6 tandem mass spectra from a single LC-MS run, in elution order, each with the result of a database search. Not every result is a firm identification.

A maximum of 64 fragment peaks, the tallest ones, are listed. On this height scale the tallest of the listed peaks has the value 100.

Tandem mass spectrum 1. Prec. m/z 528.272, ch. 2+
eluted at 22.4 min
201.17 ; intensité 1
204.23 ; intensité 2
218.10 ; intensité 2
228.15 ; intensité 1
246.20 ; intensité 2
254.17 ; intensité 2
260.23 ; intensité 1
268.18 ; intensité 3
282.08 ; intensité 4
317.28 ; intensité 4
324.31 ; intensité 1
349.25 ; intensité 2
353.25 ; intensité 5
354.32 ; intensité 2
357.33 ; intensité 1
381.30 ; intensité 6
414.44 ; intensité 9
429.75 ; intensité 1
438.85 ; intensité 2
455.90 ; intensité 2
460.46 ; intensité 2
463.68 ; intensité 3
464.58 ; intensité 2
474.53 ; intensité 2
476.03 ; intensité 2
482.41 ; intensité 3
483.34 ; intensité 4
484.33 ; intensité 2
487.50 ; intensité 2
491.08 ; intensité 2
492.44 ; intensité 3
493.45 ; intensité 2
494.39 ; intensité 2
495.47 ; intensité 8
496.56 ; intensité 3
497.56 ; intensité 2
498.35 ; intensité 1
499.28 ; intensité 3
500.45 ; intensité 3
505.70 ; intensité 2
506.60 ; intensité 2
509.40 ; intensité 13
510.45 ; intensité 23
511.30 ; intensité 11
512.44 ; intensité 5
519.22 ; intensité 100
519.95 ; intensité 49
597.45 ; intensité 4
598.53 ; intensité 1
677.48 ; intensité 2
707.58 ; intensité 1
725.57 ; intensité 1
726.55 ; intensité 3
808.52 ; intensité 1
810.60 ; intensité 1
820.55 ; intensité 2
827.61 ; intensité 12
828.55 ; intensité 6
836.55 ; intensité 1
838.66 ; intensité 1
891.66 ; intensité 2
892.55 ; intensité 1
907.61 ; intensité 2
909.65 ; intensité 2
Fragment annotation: 460.46 -> y4, 597.45 -> y5, 726.55 -> y6, 827.61 -> y7, 414.44 -> y7++, 891.66 -> b8-H2O, 519.22 -> precursor-H2O++, 598.53 -> y5 isotope, 828.55 -> y7 isotope, 892.55 -> b8-H2O isotope
Hits:
#1 EVTEHEIAK	99%
Modified residues: none | Formula: C45H74N12O17 | Theoretical neutral mass: 1054.5295 Da | Explained intensity: 39% | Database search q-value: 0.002

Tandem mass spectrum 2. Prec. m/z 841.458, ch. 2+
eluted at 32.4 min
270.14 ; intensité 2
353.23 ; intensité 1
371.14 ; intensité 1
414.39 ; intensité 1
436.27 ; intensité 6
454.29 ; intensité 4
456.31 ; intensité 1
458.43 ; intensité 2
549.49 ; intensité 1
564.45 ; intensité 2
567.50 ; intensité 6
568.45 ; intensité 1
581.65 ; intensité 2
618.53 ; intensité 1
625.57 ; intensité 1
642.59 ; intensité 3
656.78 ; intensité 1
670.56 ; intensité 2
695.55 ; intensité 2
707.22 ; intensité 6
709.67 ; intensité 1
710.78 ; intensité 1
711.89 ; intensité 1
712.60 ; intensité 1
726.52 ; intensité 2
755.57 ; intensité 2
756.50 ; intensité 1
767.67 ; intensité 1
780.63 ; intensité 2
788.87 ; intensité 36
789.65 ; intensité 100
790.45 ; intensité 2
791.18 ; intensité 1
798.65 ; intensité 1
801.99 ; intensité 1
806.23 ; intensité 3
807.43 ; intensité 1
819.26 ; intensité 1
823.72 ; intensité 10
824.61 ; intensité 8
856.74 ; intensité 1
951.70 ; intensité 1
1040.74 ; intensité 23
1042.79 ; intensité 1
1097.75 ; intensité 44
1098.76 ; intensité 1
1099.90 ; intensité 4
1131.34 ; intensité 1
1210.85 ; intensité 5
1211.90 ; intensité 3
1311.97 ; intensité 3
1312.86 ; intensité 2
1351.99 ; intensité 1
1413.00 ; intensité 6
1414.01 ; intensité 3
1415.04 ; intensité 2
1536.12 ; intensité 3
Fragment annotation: 618.53 -> y6, 755.57 -> y7, 1040.74 -> y10, 1097.75 -> y11, 1210.85 -> y12, 1311.97 -> y13, 1413.00 -> y14, 707.22 -> y14++, 642.59 -> b6, 1536.12 -> b15, 567.50 -> b5-H2O, 568.45 -> b5-H2O isotope, 756.50 -> y7 isotope, 1098.76 -> y11 isotope, 1211.90 -> y12 isotope, 1312.86 -> y13 isotope, 1414.01 -> y14 isotope
Hits:
#1 [Carbamidomethyl]-VITTIGPSTHSAEAIK	55%

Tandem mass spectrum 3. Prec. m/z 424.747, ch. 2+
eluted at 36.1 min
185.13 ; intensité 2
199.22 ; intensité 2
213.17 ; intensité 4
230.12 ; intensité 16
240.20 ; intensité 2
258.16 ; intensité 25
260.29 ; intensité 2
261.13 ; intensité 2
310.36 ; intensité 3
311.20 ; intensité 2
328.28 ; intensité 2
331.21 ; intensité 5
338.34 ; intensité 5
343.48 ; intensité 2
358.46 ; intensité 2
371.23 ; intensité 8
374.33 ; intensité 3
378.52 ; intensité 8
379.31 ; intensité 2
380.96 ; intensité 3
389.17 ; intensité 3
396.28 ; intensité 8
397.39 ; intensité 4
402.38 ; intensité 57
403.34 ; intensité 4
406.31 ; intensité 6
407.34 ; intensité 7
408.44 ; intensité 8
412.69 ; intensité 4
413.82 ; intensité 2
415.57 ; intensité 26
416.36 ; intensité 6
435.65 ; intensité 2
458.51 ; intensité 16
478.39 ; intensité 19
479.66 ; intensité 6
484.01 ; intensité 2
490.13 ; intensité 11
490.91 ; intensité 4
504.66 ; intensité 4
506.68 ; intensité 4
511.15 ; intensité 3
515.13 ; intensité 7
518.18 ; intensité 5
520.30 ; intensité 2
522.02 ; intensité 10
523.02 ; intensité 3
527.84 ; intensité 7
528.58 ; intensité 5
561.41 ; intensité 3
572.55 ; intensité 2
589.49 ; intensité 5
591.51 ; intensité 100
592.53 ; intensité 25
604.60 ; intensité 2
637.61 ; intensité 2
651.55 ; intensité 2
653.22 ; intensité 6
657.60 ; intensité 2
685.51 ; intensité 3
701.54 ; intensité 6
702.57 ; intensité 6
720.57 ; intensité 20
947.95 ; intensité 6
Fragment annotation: 260.29 -> y2, 478.39 -> y4, 591.51 -> y5, 720.57 -> y6, 258.16 -> b2, 371.23 -> b3, 589.49 -> b5, 240.20 -> b2-H2O, 230.12 -> a2, 561.41 -> a5, 415.57 -> precursor-H2O++, 592.53 -> y5 isotope
Hits:
#1 [Carbamidomethyl]-AELFALK	55%
#2 AE[Carbamidomethyl]LFALK	15%
Too few site-determining ions to place the modification firmly.

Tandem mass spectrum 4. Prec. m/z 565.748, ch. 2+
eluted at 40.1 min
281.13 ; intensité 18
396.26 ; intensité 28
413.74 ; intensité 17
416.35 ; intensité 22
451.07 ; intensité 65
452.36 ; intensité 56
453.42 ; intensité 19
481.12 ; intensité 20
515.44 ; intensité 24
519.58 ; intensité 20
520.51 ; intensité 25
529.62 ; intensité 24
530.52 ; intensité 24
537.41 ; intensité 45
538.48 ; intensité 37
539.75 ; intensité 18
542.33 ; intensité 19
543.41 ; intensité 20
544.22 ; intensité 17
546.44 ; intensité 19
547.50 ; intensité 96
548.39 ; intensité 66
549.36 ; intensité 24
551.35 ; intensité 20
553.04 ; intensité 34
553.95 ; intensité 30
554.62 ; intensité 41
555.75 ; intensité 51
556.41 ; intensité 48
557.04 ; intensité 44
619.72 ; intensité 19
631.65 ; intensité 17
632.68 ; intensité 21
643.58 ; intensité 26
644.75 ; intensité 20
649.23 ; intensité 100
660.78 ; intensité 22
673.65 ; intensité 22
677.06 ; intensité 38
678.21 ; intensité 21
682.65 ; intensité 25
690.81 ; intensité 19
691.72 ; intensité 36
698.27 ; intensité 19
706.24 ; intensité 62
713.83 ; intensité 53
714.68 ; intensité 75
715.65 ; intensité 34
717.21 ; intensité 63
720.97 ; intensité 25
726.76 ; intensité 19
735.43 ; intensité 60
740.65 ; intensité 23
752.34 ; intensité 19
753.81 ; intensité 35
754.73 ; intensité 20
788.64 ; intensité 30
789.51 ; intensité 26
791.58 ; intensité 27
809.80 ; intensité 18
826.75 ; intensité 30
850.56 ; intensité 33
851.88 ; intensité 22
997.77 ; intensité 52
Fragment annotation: 281.13 -> y2, 396.26 -> y3, 735.43 -> b6, 850.56 -> b7, 997.77 -> b8, 557.04 -> precursor-H2O++
Hits:
#1 DLLTEYDFD	25%

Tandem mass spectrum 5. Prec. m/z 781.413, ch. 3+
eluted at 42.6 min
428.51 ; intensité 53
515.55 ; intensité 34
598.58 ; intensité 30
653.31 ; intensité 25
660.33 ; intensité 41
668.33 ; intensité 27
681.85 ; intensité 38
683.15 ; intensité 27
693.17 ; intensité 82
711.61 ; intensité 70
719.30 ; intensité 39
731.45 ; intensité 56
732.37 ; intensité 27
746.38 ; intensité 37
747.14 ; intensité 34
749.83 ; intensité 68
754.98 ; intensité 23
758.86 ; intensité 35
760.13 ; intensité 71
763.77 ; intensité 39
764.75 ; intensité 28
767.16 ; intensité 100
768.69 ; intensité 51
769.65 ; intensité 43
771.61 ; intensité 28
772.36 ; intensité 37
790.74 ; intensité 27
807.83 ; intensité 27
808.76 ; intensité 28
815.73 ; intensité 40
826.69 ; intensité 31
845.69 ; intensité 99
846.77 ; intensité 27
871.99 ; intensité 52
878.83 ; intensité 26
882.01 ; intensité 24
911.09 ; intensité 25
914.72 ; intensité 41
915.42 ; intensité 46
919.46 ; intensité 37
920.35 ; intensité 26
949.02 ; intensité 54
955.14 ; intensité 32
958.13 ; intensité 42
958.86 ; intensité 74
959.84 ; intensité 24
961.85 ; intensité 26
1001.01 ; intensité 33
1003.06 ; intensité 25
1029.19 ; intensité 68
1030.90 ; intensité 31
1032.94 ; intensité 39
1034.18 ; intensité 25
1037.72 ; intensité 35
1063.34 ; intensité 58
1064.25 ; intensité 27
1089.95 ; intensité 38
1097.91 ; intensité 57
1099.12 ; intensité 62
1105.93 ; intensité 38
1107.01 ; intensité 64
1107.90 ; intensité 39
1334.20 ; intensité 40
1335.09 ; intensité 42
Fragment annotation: 428.51 -> y4, 515.55 -> y5, 845.69 -> y8, 711.61 -> b7, 826.69 -> b8, 693.17 -> b13++, 749.83 -> b14++, 914.72 -> b17++, 958.13 -> b18++, 1063.34 -> b20++, 807.83 -> y15-H2O++, 846.77 -> y8 isotope
Hits:
#1 [Carbamidomethyl]-IVGAIEADPFSNLISNESPIAK	35%

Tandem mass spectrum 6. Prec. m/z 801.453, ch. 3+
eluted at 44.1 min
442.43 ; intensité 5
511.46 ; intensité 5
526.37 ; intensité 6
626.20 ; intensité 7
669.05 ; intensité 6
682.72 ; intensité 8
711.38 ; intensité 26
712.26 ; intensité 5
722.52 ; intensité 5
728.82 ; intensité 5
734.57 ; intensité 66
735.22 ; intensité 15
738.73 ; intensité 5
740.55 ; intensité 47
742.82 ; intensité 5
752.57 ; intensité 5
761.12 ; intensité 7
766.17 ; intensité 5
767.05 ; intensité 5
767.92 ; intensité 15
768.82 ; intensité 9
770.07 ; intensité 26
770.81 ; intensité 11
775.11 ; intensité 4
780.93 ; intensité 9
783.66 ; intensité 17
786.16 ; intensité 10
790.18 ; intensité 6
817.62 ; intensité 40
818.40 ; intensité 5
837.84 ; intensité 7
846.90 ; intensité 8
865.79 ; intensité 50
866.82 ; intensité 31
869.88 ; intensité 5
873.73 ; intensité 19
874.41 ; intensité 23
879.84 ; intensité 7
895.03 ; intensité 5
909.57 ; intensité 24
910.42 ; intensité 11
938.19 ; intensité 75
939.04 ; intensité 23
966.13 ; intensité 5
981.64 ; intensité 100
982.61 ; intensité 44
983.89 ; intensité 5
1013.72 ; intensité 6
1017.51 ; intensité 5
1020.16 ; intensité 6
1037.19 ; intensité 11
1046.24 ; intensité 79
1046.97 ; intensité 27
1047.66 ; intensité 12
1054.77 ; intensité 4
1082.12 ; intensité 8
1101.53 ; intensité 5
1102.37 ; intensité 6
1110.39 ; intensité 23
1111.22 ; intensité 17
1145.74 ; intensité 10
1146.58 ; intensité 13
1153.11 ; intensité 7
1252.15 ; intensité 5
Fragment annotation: none
Hits: no confident match

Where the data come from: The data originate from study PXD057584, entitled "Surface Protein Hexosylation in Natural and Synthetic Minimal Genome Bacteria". Organisms in this study: Mycoplasmoides genitalium G37 and Mycoplasma mycoides subsp. capri str. GM12. The study tests whether the surface protein hexosylation system, which uses hexoses cleaved from exogenous oligosaccharides, is conserved in minimal-genome mycoplasmas, including the synthetic minimal bacterium JCVI-Syn3A. Membrane-enriched proteins were digested and analysed by LC-MS/MS to find hexosylated peptides and sites. Stationary-phase cells grown in SP4 with maltose, PBS-washed, osmotically lysed, membranes pelleted at 36,000 x g; Rapigest, reduction/alkylation, trypsin/Lys-C digest, C18 cleanup; nanoLC C18 on Orbitrap Velos Pro, top-18 CID DDA. The sample: strain: JCVI-Syn3A; material: membrane-enriched cell fraction; genotype: synthetic minimal genome; medium: SP4 medium with 3 mg/mL maltose; time: stationary phase; extract: trypsin/Lys-C digest, C18 cleanup. Digestion protease: trypsin. Acquired on LTQ Orbitrap Velos Pro. Fragment masses are of low resolution, good to about 0.5 m/z.